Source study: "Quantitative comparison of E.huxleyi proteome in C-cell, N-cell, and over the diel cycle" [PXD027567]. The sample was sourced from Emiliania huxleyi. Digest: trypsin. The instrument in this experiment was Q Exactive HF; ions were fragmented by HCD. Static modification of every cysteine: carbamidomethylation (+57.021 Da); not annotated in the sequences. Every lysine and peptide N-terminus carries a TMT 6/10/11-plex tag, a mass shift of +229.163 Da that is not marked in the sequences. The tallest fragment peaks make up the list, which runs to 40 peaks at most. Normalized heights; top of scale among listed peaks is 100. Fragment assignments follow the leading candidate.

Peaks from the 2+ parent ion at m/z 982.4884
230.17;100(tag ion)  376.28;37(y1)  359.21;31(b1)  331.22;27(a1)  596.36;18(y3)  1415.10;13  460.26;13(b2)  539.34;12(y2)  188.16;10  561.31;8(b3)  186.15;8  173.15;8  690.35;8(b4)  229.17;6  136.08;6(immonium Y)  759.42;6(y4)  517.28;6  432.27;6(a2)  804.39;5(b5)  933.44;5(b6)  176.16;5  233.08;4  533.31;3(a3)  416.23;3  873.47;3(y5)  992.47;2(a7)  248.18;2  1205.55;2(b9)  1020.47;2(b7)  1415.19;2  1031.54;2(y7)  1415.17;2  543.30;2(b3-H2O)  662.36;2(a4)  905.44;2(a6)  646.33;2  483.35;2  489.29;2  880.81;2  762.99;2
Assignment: ETTENESANYGYK
Estimated confidence: very strong
Could also be: none in contention
Monoisotopic mass: 1962.9576 Da; Precursor error: +2.3 ppm; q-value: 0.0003; Protein match: Photosystem II protein D1 (psbA, Q4G3F2); Species: Emiliania huxleyi; Observed mass: 1962.962 Da